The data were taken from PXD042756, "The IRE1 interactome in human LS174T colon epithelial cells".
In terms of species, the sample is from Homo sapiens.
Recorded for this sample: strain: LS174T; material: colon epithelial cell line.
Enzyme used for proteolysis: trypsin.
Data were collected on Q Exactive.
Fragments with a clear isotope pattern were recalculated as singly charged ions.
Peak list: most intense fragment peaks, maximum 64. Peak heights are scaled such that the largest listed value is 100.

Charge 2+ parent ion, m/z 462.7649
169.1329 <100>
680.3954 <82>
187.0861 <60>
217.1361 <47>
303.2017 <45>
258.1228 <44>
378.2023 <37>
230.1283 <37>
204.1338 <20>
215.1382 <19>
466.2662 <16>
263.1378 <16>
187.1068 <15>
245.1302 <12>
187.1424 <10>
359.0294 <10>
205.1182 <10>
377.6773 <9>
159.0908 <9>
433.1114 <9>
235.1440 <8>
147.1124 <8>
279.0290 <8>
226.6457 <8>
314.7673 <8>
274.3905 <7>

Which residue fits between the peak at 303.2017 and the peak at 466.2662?
The gap equals 163.0645 and corresponds to tyrosine (Y), which has a residue mass of 163.0633.

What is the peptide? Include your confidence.
LMTLYVGK, very high

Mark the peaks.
[(680.3954, "y6"), (217.1361, "a2"), (303.2017, "y3"), (378.2023, "int. TLY"), (204.1338, "y2"), (466.2662, "y4"), (187.1068, "y2-NH3"), (245.1302, "b2"), (147.1124, "y1")]

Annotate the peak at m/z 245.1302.
The peak at m/z 245.1302 belongs to b2, i.e. the first 2 residues (LM), charge 1+.

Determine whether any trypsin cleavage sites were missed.
None present.

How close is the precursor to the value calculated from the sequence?
Calculated m/z: 462.7648; error: +0.2 ppm.